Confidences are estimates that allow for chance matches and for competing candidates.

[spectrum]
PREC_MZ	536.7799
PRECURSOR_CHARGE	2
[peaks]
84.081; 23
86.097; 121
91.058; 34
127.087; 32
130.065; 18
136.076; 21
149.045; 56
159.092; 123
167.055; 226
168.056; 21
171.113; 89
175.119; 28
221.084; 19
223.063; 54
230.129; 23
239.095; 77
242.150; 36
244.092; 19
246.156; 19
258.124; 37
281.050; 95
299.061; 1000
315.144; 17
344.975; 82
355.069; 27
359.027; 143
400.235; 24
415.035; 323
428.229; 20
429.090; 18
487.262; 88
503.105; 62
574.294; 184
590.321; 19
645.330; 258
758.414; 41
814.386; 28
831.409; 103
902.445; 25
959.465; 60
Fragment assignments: y6 645.330, y5 574.294, immonium W 159.092, immonium L/I 86.097, y7 831.409, b2 171.113, y4 487.262, y9 959.465, b3 242.150, y7-NH3 814.386, y1 175.119, y8 902.445, a4 400.235, b4 428.229, internal-GAW 315.144
Sequences that fit: {"LGAWASPQSR": "99%"}
Molecular formula: C47H73N15O14
Mass error: -0.8 ppm
Backbone bonds with an ion: 7 of 9
Protein: Pyridoxine/pyridoxamine 5'-phosphate oxidase (pdxH, Q9I4S5)
Protein positions: 136-145
Measured neutral mass: 1071.545 Da
Order not shown by the fragments: P7-S9

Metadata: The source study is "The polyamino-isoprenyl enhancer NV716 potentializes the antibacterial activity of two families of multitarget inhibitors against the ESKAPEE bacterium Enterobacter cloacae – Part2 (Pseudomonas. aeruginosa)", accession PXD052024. The sample analysed here came from Pseudomonas aeruginosa BWHPSA046. Recorded for this sample: strain: PAO1; material: total cell lysate; extract: streptavidin enrichment of desthiobiotin-clicked proteins. The protease used was trypsin. MS instrument: Q Exactive Plus. Multiply charged fragments may be listed at their singly charged m/z, since the data were charge-deconvoluted.